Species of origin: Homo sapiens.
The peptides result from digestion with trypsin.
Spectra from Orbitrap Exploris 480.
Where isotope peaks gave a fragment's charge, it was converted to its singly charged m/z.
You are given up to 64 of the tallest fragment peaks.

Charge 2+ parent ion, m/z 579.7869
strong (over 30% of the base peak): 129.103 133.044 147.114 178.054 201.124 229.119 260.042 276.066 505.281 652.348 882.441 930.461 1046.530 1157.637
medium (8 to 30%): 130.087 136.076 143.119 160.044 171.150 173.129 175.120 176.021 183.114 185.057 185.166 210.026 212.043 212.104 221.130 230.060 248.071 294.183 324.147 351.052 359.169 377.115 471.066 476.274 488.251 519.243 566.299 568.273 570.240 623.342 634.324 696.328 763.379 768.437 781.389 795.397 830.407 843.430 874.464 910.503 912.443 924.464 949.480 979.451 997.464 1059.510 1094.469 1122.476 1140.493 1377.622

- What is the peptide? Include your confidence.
  1. VESGYFSLEK (near certain)

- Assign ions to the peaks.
  y1-H2O	129.103
y1-NH3	130.087
imm(Y)	136.076
y1	147.114
a2	201.124
b2	229.119
y4	476.274
y5	623.342
y7	843.430
y8-H2O	912.443
y8	930.461
y9	1059.510

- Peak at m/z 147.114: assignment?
  m/z 147.114 represents y1, namely the last residue (K), charge 1+.

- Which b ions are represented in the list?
  b2.

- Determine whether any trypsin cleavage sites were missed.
  There are none.